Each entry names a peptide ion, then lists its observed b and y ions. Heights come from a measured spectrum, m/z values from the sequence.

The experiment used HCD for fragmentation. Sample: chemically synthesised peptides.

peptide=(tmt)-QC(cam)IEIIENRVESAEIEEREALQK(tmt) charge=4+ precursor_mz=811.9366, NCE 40
358.229 41 b1
376.276 77 y1
487.303 48 y6^2+
504.334 46 y2
518.259 41 b2
551.825 80 y7^2+
616.346 9 y8^2+
617.418 27 y3
631.344 29 b3
672.702 4 y15^3+
672.888 27 y9^2+
688.456 30 y4
693.374 14 b9^2+
710.717 32 y16^3+
737.409 7 y10^2+
742.908 2 b10^2+
760.386 100 b4
772.928 11 y11^2+
791.425 4 y18^3+
807.430 21 b11^2+
810.083 4 b18^3+
816.444 32 y12^2+
817.498 32 y5
829.120 9 y19^3+
850.946 5 b12^2+
853.097 2 b19^3+
872.134 4 y20^3+
873.470 68 b5
880.965 29 y13^2+
886.464 16 b13^2+
909.829 5 y21^3+
914.471 4 b21^3+
930.499 25 y14^2+
950.985 62 b14^2+
963.173 21 y22^3+
986.554 30 b6
1007.527 12 b15^2+
1065.571 4 y16^2+
1072.049 21 b16^2+
1115.597 18 b7
1130.093 4 y17^2+
1136.570 11 b17^2+
1186.635 5 y18^2+
1214.621 5 b18^2+
1229.640 11 b8
1444.255 4 y22^2+

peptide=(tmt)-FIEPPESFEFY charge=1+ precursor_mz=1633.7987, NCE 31
377.239 40 b1
490.323 39 b2
619.365 94 b3
716.418 22 b4
918.388 9 y7
942.513 12 b6
1015.441 100 y8
1029.545 15 b7
1176.614 6 b8
1305.656 16 b9

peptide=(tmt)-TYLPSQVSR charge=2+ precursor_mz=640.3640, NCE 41
175.119 42 y1
262.151 9 y2
331.218 44 b1
361.219 5 y3
489.278 4 y4
494.281 69 b2
576.310 5 y5
607.365 100 b3
673.363 52 y6
704.418 2 b4
786.447 18 y7
791.450 18 b5
919.509 18 b6
949.510 28 y8
1018.577 4 b7

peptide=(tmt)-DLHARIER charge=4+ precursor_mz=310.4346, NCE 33
175.119 19 y1
261.152 32 y6^3+
287.177 5 y4^2+
298.174 3 b3^2+
298.847 3 y7^3+
304.162 8 y2
322.696 79 y5^2+
345.197 100 b1
391.225 49 y6^2+
417.246 13 y3
447.767 5 y7^2+
458.281 18 b2